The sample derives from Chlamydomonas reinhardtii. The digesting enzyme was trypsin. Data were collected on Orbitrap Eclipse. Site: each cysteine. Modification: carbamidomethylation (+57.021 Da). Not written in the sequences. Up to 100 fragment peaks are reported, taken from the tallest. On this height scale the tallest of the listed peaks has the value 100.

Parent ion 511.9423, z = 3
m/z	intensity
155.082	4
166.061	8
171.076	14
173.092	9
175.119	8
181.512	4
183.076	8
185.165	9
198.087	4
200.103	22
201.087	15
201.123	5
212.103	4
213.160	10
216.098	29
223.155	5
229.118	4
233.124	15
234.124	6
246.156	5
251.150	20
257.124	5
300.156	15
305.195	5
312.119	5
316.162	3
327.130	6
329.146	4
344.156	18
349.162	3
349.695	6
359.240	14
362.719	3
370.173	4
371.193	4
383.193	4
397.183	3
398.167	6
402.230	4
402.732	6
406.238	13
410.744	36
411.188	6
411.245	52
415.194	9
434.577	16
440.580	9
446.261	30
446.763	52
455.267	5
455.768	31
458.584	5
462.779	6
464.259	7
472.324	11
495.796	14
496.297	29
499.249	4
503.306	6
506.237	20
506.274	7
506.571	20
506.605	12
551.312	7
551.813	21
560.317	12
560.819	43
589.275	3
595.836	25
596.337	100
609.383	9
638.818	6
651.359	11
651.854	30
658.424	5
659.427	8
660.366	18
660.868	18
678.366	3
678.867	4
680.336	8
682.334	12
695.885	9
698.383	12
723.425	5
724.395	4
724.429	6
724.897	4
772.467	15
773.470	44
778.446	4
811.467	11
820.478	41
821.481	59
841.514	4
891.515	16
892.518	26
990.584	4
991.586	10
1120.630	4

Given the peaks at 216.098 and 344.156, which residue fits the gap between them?
The difference is 128.058, which corresponds to glutamine (Q), residue mass 128.059.

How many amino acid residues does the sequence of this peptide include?
Residues: 15.

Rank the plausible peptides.
SGAQAEVAPNHIIAR - 0.99

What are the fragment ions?
mz,ion
175.119,y1
198.087,b3-H2O
216.098,b3
246.156,y2
257.124,int(GAQ)
300.156,int(AEV)
305.195,y5++
316.162,a4
327.130,b4-NH3
329.146,int(QAE)
344.156,b4
349.162,int(PNH)
359.240,y3
371.193,int(AEVA)
397.183,b5-H2O
398.167,b5-NH3
402.230,y7-NH3++
410.744,y7++
415.194,b5
446.261,y8++
472.324,y4
495.796,y9++
551.312,y10-H2O++
560.317,y10++
595.836,y11++
609.383,y5
723.425,y6
820.478,y7
891.515,y8
990.584,y9

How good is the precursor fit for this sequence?
m/z (calc) = 511.9426; error = -0.6 ppm.

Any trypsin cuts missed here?
Missed cleavages: none.

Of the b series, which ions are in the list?
b3, b4 and b5.

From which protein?
Uncharacterized protein (CHLRE_02g142066v5, A0A2K3E4C8), residues 24 to 38.